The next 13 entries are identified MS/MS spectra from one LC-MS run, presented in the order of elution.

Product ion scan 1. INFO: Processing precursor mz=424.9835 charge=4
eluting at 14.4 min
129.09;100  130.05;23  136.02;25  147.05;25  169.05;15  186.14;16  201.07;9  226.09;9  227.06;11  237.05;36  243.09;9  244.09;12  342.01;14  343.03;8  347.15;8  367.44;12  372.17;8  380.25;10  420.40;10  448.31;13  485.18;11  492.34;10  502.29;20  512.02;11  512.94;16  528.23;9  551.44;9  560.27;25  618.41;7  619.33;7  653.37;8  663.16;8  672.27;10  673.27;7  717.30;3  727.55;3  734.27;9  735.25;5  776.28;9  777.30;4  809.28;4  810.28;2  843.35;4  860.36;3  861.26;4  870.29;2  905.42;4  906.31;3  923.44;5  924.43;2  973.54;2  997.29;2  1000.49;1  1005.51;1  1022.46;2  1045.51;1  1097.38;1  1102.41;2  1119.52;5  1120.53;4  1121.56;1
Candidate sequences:
  GATYGKPVNHGINQLK (99%)
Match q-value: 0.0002
Observed mass: 1695.905 Da
Marked peaks: 129.09 (b2 or y1-H2O), 136.02 (Imm-Y), 147.05 (y1), 243.09 (y2-NH3), 420.40 (precursor-H2O++++), 485.18 (y4-NH3), 502.29 (y4), 512.02 (y9++), 560.27 (y10++ or b6-H2O), 672.27 (y6), 734.27 (y13++), 809.28 (y7), 810.28 (y7 isotope), 923.44 (y8), 924.43 (y8 isotope), 1022.46 (y9), 1119.52 (y10), 1120.53 (y10 isotope)

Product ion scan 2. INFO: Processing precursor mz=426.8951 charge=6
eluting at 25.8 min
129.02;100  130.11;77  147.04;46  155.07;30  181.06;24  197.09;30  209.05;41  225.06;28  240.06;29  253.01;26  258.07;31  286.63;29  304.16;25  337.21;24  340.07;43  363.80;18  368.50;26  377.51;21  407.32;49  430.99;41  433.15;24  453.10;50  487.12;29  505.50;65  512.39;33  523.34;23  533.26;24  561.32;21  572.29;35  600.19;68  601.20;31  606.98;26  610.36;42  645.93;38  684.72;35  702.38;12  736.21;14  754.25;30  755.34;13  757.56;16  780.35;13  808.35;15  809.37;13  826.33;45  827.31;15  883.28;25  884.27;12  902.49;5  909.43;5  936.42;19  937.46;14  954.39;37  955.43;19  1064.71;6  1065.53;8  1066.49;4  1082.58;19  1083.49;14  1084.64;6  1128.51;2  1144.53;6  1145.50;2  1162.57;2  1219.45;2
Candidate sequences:
  LSHDFPGEAAQIAHQKPRPTVEK (99%)
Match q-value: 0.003
Observed mass: 2555.327 Da
Marked peaks: 129.02 (y1-H2O), 147.04 (y1), 258.07 (y2-H2O), 377.51 (b7++), 430.99 (y11+++), 453.10 (b4), 600.19 (b5), 601.20 (b5 isotope), 610.36 (y10++ or b17+++), 645.93 (y11++), 702.38 (y12++), 736.21 (b7-H2O), 754.25 (b7), 755.34 (b7 isotope), 757.56 (y13-H2O++), 808.35 (y7-H2O), 826.33 (y7), 827.31 (y7 isotope), 883.28 (b8), 884.27 (b8 isotope), 902.49 (y16++), 936.42 (b9-H2O or y8-H2O), 954.39 (b9 or y8), 1065.53 (y9-NH3), 1066.49 (y9-NH3 isotope), 1082.58 (y9), 1083.49 (y9 isotope)

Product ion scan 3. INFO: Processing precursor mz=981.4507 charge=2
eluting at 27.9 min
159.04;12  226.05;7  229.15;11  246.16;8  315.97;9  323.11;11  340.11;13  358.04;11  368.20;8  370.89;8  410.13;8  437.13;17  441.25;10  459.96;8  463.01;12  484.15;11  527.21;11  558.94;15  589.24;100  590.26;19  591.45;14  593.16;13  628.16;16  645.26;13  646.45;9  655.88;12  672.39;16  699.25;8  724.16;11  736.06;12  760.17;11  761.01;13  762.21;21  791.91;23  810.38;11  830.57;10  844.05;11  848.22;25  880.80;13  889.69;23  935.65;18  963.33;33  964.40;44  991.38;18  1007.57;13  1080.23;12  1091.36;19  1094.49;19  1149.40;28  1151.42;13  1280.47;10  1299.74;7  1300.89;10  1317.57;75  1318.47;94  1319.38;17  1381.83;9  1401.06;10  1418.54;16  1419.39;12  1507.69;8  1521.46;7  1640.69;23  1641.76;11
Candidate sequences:
  SVENNTPASVTTGDPETDK (90%)
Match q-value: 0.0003
Organism: Xenopus laevis
Observed mass: 1960.887 Da
Marked peaks: 159.04 (a2), 315.97 (b3), 527.21 (b5-NH3), 589.24 (y5), 590.26 (y5 isotope), 628.16 (b6-NH3), 645.26 (b6), 724.16 (b7-H2O), 963.33 (y9), 1149.40 (y11), 1317.57 (y13), 1418.54 (y14), 1419.39 (y14 isotope)

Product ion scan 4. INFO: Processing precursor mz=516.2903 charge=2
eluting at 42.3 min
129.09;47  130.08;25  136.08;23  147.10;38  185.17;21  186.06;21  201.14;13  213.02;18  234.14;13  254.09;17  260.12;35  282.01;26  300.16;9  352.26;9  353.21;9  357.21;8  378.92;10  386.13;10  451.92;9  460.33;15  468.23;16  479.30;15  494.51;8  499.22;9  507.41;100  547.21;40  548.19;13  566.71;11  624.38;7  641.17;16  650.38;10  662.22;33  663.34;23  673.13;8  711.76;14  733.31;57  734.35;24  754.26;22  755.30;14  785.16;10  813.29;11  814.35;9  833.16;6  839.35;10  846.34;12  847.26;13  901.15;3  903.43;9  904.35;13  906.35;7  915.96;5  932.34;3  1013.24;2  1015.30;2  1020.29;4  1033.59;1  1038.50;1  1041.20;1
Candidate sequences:
  QGLADSSLLK (99%)
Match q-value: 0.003
Observed mass: 1030.566 Da
Marked peaks: 129.09 (y1-H2O), 147.10 (y1), 186.06 (b2), 260.12 (y2), 282.01 (b3-NH3), 352.26 (b4-H2O), 460.33 (y4), 468.23 (b5-NH3), 507.41 (precursor-H2O++), 547.21 (y5), 548.19 (y5 isotope), 641.17 (b7-H2O), 662.22 (y6), 733.31 (y7), 734.35 (y7 isotope), 754.26 (b8-H2O), 846.34 (y8), 903.43 (y9)

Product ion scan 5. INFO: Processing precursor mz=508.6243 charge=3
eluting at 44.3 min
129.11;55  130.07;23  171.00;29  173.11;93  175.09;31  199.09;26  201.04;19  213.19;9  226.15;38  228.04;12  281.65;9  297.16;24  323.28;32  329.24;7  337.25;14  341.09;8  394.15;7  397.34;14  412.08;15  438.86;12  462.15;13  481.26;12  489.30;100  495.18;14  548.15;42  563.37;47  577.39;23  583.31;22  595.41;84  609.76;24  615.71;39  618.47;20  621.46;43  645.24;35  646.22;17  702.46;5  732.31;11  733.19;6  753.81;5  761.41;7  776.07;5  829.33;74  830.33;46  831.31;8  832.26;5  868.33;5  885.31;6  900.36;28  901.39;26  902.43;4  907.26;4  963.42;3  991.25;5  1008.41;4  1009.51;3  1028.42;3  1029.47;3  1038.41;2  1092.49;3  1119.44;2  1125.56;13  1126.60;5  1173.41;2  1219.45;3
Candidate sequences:
  SLPTPKAPSPPLYR (99%)
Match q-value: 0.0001
Observed mass: 1522.851 Da
Marked peaks: 173.11 (a2), 175.09 (y1), 201.04 (b2), 226.15 (y3++), 323.28 (y5++), 548.15 (y4), 563.37 (y10++), 645.24 (y5), 646.22 (y5 isotope), 732.31 (y6), 733.19 (y6 isotope), 829.33 (y7), 830.33 (y7 isotope), 900.36 (y8), 1028.42 (y9), 1125.56 (y10), 1126.60 (y10 isotope)

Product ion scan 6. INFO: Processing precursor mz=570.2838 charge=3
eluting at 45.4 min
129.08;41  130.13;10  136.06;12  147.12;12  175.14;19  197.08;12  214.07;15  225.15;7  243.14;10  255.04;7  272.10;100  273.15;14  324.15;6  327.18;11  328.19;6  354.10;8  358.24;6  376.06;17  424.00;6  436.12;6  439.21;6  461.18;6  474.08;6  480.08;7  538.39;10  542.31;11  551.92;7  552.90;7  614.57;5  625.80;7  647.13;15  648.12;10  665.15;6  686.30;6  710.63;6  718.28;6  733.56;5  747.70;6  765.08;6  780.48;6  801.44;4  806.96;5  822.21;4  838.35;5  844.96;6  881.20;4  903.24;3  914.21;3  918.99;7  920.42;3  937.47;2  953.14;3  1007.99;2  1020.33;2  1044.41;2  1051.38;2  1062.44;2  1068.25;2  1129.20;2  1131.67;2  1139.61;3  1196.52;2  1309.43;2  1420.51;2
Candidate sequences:
  QIEFM(+15.99)PTKAPYDPR (99%)
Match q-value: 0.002
Organism: Xenopus laevis
Observed mass: 1707.830 Da
Marked peaks: 136.06 (Imm-Y), 175.14 (y1), 214.07 (a2), 225.15 (b2-NH3), 255.04 (y2-NH3), 272.10 (y2), 354.10 (b3-NH3), 647.13 (y5 or b5-H2O), 665.15 (b5), 718.28 (y6), 1062.44 (b9)

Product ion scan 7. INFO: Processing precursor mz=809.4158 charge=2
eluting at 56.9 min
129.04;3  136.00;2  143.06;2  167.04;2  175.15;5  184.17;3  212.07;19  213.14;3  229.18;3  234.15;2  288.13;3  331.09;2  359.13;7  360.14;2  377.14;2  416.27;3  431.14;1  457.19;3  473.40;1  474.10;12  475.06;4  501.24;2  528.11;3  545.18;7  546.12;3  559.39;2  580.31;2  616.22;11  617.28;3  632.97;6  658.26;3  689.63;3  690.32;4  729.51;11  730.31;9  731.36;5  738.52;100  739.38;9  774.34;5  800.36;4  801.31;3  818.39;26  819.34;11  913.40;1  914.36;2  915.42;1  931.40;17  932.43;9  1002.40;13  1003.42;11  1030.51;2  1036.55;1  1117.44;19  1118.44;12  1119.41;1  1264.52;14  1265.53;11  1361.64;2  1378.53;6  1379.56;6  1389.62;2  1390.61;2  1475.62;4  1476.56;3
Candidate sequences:
  AAPNFDALSDAEKLR (99%)
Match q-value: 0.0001
Observed mass: 1616.817 Da
Marked peaks: 143.06 (b2), 175.15 (y1), 212.07 (a3), 288.13 (y2), 416.27 (y3), 457.19 (y8-H2O++), 528.11 (y4-NH3), 545.18 (y4), 546.12 (y4 isotope), 559.39 (y10++), 616.22 (y5 or b6), 689.63 (y12++), 729.51 (y13-H2O++), 738.52 (y13++), 818.39 (y7), 819.34 (y7 isotope), 913.40 (y8-H2O), 914.36 (y8-NH3), 931.40 (y8), 932.43 (y8 isotope), 1002.40 (y9), 1117.44 (y10), 1118.44 (y10 isotope), 1264.52 (y11), 1265.53 (y11 isotope), 1378.53 (y12), 1379.56 (y12 isotope), 1475.62 (y13), 1476.56 (y13 isotope)

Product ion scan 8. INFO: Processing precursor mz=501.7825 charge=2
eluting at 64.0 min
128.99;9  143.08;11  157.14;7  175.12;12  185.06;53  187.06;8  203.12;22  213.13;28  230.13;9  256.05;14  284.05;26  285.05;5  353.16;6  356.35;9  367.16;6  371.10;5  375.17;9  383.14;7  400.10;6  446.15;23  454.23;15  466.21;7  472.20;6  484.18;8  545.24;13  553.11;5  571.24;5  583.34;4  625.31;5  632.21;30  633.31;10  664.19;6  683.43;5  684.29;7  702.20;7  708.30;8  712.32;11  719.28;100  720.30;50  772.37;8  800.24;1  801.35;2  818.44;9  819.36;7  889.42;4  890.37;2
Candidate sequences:
  (+42.01)-AAVSSVASLR (99%)
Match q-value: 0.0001
Observed mass: 1001.550 Da
Marked peaks: 175.12 (y1), 185.06 (b2), 256.05 (a3), 284.05 (b3), 353.16 (b4-H2O), 371.10 (b4), 375.17 (y3), 446.15 (y4), 545.24 (y5), 632.21 (y6), 633.31 (y6 isotope), 702.20 (y7-NH3), 719.28 (y7), 720.30 (y7 isotope), 801.35 (y8-NH3), 818.44 (y8), 889.42 (y9), 890.37 (y9 isotope)

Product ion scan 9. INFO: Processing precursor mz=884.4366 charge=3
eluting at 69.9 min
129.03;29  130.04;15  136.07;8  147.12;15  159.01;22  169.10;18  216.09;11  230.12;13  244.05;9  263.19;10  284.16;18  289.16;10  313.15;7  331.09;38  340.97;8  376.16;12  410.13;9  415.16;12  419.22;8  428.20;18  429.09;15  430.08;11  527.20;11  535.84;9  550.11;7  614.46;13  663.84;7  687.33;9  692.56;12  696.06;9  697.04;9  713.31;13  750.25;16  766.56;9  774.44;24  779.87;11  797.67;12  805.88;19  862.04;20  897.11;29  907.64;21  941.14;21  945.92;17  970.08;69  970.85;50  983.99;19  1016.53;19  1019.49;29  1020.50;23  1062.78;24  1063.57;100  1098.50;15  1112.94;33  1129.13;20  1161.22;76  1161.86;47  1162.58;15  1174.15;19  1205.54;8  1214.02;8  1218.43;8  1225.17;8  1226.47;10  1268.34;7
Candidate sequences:
  TGGDPVSVFTYEIRPGAEEQTQAAK (90%)
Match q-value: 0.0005
Organism: Xenopus laevis
Observed mass: 2650.288 Da
Marked peaks: 129.03 (y1-H2O), 136.07 (Imm-Y), 147.12 (y1), 159.01 (b2), 216.09 (b3), 289.16 (y3), 313.15 (b4-H2O), 331.09 (b4), 410.13 (b5-H2O), 428.20 (b5), 527.20 (b6), 713.31 (b8), 970.08 (y17++), 1019.49 (y18++), 1112.94 (y20++), 1161.22 (y21++), 1218.43 (y22++)

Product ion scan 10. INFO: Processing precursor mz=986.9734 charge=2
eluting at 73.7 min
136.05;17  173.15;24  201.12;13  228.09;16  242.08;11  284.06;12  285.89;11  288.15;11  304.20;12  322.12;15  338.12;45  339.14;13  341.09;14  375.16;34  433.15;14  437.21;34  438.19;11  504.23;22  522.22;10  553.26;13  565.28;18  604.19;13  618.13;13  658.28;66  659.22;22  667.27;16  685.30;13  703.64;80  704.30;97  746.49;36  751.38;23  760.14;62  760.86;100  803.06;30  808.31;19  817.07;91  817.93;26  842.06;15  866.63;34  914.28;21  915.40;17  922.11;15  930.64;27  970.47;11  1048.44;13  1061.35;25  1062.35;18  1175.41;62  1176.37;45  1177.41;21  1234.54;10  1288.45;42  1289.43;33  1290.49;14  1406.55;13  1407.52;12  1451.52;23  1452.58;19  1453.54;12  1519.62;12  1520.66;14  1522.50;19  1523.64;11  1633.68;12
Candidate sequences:
  SLSYAYINFQQPADAER (99%)
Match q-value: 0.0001
Observed mass: 1971.932 Da
Marked peaks: 136.05 (Imm-Y), 173.15 (a2), 201.12 (b2), 288.15 (b3), 304.20 (y2), 375.16 (y3), 433.15 (b4-H2O), 504.23 (b5-H2O), 522.22 (b5), 658.28 (y6), 659.22 (y6 isotope), 667.27 (b6-H2O), 685.30 (b6), 914.28 (y8), 1061.35 (y9), 1062.35 (y9 isotope), 1175.41 (y10), 1176.37 (y10 isotope), 1288.45 (y11), 1289.43 (y11 isotope), 1451.52 (y12), 1452.58 (y12 isotope), 1522.50 (y13), 1523.64 (y13 isotope)

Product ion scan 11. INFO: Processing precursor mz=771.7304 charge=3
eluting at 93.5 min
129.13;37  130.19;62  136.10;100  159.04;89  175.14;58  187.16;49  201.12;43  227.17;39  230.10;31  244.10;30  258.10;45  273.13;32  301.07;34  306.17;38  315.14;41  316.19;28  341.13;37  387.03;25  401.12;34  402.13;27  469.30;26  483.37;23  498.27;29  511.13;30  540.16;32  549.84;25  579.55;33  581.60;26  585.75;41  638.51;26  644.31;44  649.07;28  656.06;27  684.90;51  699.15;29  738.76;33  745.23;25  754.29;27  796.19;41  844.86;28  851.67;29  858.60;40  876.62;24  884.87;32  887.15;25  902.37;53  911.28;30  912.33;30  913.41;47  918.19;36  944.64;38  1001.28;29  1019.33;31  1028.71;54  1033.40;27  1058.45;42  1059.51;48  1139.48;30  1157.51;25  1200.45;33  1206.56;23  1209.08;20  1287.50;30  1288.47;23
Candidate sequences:
  WAGLSIGQDVEVGVYTFDKTK (99%)
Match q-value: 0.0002
Observed mass: 2312.169 Da
Marked peaks: 129.13 (y1-H2O), 136.10 (Imm-Y), 159.04 (Imm-W), 230.10 (a2), 258.10 (b2), 315.14 (b3), 579.55 (y10++), 638.51 (y5), 644.31 (y11++), 902.37 (y7), 911.28 (b9-NH3), 912.33 (b17++), 1001.28 (y8), 1028.71 (y19++), 1033.40 (b19++), 1058.45 (y9), 1139.48 (b11-NH3 or y10-H2O), 1157.51 (y10)

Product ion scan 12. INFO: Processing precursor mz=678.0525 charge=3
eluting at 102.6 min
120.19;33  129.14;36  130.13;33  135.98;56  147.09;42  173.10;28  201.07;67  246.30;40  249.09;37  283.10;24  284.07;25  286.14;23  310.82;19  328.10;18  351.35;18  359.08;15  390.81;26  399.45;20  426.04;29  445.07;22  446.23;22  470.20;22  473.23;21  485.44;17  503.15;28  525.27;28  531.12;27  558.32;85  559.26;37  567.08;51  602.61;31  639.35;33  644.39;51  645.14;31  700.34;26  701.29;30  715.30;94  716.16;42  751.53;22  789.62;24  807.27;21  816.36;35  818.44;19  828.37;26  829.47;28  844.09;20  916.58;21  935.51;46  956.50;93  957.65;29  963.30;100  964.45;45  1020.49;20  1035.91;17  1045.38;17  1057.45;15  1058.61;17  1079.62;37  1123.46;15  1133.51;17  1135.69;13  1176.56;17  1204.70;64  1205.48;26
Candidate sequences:
  AETARLSSFIGAIAIGDLVK (99%)
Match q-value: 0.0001
Observed mass: 2031.136 Da
Marked peaks: 120.19 (Imm-F), 129.14 (y1-H2O), 147.09 (y1), 173.10 (a2), 201.07 (b2), 246.30 (y2), 284.07 (b3-H2O), 359.08 (y3), 531.12 (y5), 558.32 (b11-H2O++), 567.08 (b11++), 602.61 (b12++), 644.39 (y6), 715.30 (y7), 716.16 (y7 isotope), 751.53 (b15++), 816.36 (b8), 828.37 (y8 or b17-H2O++), 916.58 (y18++), 956.50 (y10), 957.65 (y10 isotope), 963.30 (b9), 964.45 (b9 isotope), 1058.61 (b10-H2O), 1133.51 (b11), 1204.70 (b12)

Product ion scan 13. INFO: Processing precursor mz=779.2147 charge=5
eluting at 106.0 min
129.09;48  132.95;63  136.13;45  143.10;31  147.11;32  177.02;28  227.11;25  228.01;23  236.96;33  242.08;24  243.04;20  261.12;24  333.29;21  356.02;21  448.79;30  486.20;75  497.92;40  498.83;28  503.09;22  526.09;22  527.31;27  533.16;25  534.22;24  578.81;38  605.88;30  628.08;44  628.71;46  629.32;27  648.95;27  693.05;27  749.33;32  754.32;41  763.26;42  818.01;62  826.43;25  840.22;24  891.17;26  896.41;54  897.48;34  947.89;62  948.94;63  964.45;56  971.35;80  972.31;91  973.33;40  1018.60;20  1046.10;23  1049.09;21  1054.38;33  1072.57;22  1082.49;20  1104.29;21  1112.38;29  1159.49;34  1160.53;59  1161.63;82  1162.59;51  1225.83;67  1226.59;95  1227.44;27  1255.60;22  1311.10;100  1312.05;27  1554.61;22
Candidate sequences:
  AGPHKEIYPYVIQELRPTLDELGISTPEELGLDKA (90%)
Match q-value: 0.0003
Observed mass: 3891.037 Da
Marked peaks: 129.09 (b2), 136.13 (Imm-Y), 333.29 (y3), 448.79 (b8++), 486.20 (y9++ or y5-NH3), 503.09 (y5), 578.81 (b10++), 749.33 (b13++), 896.41 (b8), 897.48 (b8 isotope), 947.89 (b16++), 971.35 (y9), 1072.57 (y10), 1159.49 (y11), 1225.83 (b21++ or b33+++), 1311.10 (b23++), 1554.61 (y15-NH3)

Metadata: Organism: Xenopus laevis. The study asks why the histone variant H3.3, and in particular its serine 31, is required for Xenopus gastrulation. Biotinylated H3.3 N-terminal tail peptides (wild type, S31A, phospho-mimic S31D) were used as baits in pull-downs from interphase or mitotic Xenopus egg extracts to identify proteins attracted or repelled by the S31 change. Sample conditions: material: egg extract; extract: biotinylated H3.3 N-terminal tail peptide pull-down, streptavidin beads. Peptides were generated by digestion with trypsin. Measured on Orbitrap Fusion (HCD). Fragment m/z values are accurate only to about 0.5.